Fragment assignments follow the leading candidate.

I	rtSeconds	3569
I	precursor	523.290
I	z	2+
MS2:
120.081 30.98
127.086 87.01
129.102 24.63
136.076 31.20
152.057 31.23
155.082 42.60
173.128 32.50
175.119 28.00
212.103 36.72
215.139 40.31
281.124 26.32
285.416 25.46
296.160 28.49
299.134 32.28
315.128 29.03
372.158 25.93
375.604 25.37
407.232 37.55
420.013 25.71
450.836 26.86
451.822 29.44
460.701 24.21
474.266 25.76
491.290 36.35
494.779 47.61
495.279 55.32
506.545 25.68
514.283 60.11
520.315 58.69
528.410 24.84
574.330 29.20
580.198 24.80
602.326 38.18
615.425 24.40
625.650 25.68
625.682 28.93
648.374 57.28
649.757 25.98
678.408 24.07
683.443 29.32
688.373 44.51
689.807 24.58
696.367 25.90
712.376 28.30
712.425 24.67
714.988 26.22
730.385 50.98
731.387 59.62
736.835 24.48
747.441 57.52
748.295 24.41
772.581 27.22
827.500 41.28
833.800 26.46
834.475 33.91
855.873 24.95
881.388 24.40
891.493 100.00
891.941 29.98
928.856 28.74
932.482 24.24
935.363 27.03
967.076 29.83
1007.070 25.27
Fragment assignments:
m/z 407.232: y3+
m/z 520.315: y4+
m/z 648.374: y5+
m/z 747.441: y6+
m/z 834.475: y7+
m/z 891.493: y8+
m/z 494.779: y9++
m/z 155.082: b2+
m/z 212.103: b3+
m/z 299.134: b4+
m/z 129.102: y1-H2O+
m/z 683.443: y6-CH4SO+
m/z 827.500: y8-CH4SO+
m/z 281.124: b4-H2O+
m/z 127.086: a2+
m/z 491.290: precursor-CH4SO++
m/z 514.283: precursor-H2O++
m/z 495.279: y9++ isotope
Proposed sequence: GPGSVQLM[+15.9949]LK (confident, 99%)
Monoisotopic mass: 1044.5638 Da
Cleavages seen: 7 of 9
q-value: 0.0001
Measured neutral mass: 1044.565 Da
Order not fixed by the main ion series: M8-K10

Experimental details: Species sampled: Chlamydomonas reinhardtii. Sample conditions: material: soluble secretome of mating gametes; extract: SDS-PAGE gel slice, tryptic digest. Peptides were generated by digestion with trypsin. The mass spectrometer used for acquisition was Orbitrap Fusion.